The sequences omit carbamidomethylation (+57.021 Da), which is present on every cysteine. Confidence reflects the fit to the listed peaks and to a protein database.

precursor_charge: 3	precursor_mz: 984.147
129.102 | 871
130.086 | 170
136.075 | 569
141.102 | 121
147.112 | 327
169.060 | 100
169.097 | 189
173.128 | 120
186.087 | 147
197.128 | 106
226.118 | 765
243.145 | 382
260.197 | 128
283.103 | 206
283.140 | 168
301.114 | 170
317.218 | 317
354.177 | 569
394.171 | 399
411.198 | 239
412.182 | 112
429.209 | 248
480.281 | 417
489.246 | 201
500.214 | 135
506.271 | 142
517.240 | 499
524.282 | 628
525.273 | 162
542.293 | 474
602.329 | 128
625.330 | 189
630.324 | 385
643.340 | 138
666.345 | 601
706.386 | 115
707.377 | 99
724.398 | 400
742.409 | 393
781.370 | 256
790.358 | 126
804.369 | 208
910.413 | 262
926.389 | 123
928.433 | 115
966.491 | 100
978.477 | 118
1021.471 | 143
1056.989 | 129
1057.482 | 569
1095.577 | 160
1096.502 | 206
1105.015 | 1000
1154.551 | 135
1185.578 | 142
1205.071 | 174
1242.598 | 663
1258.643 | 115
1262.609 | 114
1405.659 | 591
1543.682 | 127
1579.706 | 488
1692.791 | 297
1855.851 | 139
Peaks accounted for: no ion series assigned
Assignment: no reliable match
Measured neutral mass: 2949.419 Da

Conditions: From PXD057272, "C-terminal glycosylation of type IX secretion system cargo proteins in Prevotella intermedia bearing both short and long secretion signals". Derived from Prevotella intermedia ATCC 25611 = DSM 20706. Sample details: strain: ATCC 25611; medium: brain-heart infusion and tryptic soy broth with hemin, vitamin K and cysteine; time: 24 h growth. Protease for the digest: trypsin. Acquisition was done on Orbitrap Fusion Lumos.